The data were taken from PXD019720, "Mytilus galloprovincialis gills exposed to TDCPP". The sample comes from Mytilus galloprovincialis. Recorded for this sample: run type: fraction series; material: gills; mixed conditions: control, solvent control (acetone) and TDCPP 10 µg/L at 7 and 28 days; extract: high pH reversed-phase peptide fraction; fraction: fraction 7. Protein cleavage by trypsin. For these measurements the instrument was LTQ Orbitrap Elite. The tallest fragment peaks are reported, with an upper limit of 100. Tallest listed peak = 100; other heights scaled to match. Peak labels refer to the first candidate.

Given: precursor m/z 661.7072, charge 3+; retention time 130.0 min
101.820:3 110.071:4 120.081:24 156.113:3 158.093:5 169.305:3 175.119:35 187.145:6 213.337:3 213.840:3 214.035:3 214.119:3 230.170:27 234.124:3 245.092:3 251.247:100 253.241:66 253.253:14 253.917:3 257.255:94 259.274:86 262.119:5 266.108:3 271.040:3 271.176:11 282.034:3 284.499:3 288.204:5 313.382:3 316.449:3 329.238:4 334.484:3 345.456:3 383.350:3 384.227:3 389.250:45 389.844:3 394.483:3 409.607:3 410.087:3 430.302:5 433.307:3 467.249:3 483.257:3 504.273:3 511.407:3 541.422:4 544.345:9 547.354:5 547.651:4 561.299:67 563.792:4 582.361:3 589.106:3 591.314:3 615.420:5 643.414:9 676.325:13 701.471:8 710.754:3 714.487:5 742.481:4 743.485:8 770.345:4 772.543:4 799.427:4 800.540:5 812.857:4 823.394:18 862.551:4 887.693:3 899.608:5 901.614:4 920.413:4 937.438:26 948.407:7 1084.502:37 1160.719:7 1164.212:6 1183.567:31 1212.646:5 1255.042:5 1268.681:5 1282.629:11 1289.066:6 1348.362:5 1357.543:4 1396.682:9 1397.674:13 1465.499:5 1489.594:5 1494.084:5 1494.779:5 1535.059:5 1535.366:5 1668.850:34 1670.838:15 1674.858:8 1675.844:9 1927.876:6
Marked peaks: y1 = 175.12; y2 = 288.20; y3 = 389.25; y4 = 504.27; y5 = 561.30; y6 = 676.33; y7 = 823.39; y8 = 937.44; y9 = 1084.50; y10 = 1183.57; y12 = 1396.68; b2 = 701.47; b3 = 800.54; b4 = 899.61; b6 = 1160.72; y1-NH3 = 158.09; y2-NH3 = 271.18; y8-NH3 = 920.41; a3 = 772.54; imm F = 120.08; intact tag = 230.17; y12 isotope = 1397.67
Ranking:
* (tmt)-K(tmt)NVVFNFDGDTLR (high, 99%)
Molecular formula: C84[13C]8H145N21[15N]2O25; Calculated mass: 1982.0991 Da; Precursor error: +0.3 ppm; Bonds covered: 12 of 12; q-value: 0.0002; Protein: Uncharacterized protein (MGAL_10B064534, A0A8B6EUQ5); Protein positions: 41-53; Species: Mytilus galloprovincialis; Precursor neutral mass: 1982.100 Da